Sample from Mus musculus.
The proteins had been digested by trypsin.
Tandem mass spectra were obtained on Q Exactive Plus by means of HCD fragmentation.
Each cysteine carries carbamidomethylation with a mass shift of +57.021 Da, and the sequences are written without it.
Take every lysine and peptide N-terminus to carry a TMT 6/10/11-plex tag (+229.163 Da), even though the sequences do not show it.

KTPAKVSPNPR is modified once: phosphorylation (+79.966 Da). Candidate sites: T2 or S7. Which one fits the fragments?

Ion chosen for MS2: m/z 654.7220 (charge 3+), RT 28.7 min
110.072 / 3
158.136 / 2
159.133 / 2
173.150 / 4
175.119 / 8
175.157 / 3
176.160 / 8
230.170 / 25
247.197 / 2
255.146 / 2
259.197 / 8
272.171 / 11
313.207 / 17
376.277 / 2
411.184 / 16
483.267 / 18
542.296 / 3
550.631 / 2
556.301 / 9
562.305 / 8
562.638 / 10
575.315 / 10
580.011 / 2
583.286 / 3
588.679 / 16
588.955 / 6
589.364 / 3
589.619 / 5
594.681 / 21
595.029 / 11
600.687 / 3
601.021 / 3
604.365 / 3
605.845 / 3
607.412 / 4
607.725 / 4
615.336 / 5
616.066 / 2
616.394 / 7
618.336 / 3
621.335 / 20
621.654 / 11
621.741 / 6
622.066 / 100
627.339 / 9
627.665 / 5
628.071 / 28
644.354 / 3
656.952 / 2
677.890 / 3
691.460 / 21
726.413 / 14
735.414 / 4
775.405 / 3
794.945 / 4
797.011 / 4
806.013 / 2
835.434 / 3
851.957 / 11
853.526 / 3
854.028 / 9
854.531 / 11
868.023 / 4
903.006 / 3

The observation of b5(2+) at 607.412 and b6(2+) at 656.952 is consistent with S7 and inconsistent with T2. The location is S7: KTPAKVS[Phospho]PNPR.

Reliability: 99%
Ion assignments: 622.07 parent-H3PO4(3+), 230.17 intact tag, 691.46 b7-H3PO4(2+), 483.27 y4, 272.17 y2, 175.12 y1, 607.41 b5(2+), 797.01 b9-H3PO4(2+), 255.15 y2-NH3, 656.95 b6(2+)